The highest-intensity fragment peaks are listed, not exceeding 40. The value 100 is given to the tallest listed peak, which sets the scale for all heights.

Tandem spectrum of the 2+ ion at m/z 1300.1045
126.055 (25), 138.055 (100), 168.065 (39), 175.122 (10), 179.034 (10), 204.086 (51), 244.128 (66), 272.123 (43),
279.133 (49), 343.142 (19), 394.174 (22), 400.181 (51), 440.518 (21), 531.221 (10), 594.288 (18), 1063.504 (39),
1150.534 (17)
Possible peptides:
- [Carbamidomethyl]-DVQMTQSPSYLAASPGESVSISC[Carbamidomethyl]K, 0.35
Neutral mass: 2598.194 Da
Matched peaks:
244.128 a2
272.123 b2
394.174 y3
400.181 b3
531.221 b4
594.288 y5
1063.504 y10
1150.534 y11

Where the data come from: The sample was sourced from Rattus norvegicus. Sample conditions: method: nanoLC-MS/MS, data-dependent acquisition, label-free. Protease used: trypsin.